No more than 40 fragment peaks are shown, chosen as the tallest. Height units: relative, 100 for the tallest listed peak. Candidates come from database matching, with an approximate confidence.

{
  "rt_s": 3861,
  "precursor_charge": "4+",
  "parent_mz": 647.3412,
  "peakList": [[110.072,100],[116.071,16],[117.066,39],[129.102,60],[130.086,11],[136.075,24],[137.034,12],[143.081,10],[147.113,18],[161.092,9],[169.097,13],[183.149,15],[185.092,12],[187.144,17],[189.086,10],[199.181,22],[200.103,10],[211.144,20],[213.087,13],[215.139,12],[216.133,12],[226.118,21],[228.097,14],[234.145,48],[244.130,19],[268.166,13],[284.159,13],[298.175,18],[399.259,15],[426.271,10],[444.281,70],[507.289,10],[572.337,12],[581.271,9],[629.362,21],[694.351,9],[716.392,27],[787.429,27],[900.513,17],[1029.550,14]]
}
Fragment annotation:
- y1 +K, 147.113
- y2 +S, 234.145
- y4 +PL, 444.281
- y6 +GA, 572.337
- y7 +G, 629.362
- y8 +S, 716.392
- y9 +A, 787.429
- y10 +I, 900.513
- y11 +E, 1029.550
- b2 +ST, 189.086
- y1-18, 129.102
- y1-17, 130.086
- y2-18, 216.133
- y4-18, 426.271
- b3-18, 284.159
- a2, 161.092
- int(AP), 169.097
- int(PL-28), 183.149
- int(TL-28), 187.144
- int(PL), 211.144
- int(TL), 215.139
- int(GAP), 226.118
- int(PLS), 298.175
- Imm-H, 110.072
- Imm-Y, 136.075
Top hit: STLIDK[Carbamidomethyl]YDLSNLHEIASGGAPLSK (speculative, 10%); alternatively STLIDKYDLSNLH[Carbamidomethyl]EIASGGAPLSK (speculative, 10%); alternatively STLID[Carbamidomethyl]KYDLSNLHEIASGGAPLSK (speculative, 5%); alternatively STLIDKYD[Carbamidomethyl]LSNLHEIASGGAPLSK (speculative, 5%); alternatively none of these (fair, 70%)
The site of the modification is ambiguous.
Precursor neutral mass: 2585.336 Da

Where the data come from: Digest: trypsin. Precursors were fragmented using HCD; instrument: Q Exactive.